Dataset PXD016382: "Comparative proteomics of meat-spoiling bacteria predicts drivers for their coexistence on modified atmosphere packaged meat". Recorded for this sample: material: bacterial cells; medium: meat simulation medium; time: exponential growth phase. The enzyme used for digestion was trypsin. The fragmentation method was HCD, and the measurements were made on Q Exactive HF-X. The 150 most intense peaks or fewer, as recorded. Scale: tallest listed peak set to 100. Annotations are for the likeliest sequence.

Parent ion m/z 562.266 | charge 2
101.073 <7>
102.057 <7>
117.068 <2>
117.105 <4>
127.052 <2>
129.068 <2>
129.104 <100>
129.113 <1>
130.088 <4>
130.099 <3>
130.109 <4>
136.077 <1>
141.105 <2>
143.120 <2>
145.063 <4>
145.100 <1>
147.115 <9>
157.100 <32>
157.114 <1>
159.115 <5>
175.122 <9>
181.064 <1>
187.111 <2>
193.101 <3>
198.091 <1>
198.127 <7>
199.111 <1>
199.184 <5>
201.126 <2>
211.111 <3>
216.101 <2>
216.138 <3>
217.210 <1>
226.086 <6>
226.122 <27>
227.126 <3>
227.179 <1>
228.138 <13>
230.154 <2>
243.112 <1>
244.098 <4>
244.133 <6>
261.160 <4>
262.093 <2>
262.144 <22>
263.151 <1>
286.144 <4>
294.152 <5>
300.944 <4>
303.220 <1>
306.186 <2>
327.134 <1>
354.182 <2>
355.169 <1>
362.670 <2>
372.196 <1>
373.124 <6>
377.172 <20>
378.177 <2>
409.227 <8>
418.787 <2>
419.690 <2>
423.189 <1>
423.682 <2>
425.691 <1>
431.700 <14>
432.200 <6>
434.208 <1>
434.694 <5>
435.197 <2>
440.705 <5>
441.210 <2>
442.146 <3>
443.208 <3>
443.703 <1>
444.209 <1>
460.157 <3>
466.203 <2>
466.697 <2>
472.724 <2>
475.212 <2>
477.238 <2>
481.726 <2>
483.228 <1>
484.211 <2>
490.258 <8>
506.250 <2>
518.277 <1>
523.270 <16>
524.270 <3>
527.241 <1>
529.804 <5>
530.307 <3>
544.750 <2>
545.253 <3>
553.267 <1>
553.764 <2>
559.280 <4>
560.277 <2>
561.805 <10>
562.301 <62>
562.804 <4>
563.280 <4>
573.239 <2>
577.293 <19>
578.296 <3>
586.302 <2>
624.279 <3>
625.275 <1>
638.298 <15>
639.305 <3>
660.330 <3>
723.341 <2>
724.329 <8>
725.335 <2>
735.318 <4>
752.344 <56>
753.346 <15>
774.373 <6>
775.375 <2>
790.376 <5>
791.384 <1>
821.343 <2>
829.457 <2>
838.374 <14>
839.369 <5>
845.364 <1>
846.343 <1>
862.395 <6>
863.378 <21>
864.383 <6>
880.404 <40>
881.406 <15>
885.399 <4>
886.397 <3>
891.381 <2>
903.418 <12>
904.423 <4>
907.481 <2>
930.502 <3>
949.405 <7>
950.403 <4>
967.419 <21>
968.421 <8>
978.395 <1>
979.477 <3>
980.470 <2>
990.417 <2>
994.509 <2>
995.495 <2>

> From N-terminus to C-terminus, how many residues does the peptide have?
Number of residues: 10.

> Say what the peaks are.
175.122 -> y1 +R, 409.227 -> y3 +FS, 523.270 -> y4 +N, 638.298 -> y5 +D, 752.344 -> y6 +N, 880.404 -> y7 +Q, 440.705 -> y7++, 979.477 -> y8 +V, 145.063 -> b2 +GS, 244.133 -> b3 +V, 372.196 -> b4 +Q, 735.318 -> y6-NH3, 862.395 -> y7-H2O, 863.378 -> y7-NH3, 431.700 -> y7-H2O++, 481.726 -> y8-NH3++, 127.052 -> b2-H2O, 226.122 -> b3-H2O, 354.182 -> b4-H2O, 355.169 -> b4-NH3, 117.068 -> a2, 216.138 -> a3, 553.267 -> precursor-H2O++, 101.073 -> Q immonium, 227.126 -> b3-H2O 13C, 432.200 -> y7-H2O++ 13C, 441.210 -> y7++ 13C, 524.270 -> y4 13C, 553.764 -> precursor-H2O++ 13C, 639.305 -> y5 13C, 753.346 -> y6 13C, 864.383 -> y7-NH3 13C, 881.406 -> y7 13C

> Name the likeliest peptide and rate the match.
GSVQNDNFSR, probability 0.99
Likely interfering peptide: GVENM(+15.99)SIDDK (2+, m/z 562.26): 147.115 -> y1, 157.100 -> b2, 262.144 -> y2, 286.144 -> b3, 377.172 -> y3, 490.258 -> y4, 577.293 -> y5, 724.329 -> y6, 838.374 -> y7, 967.419 -> y8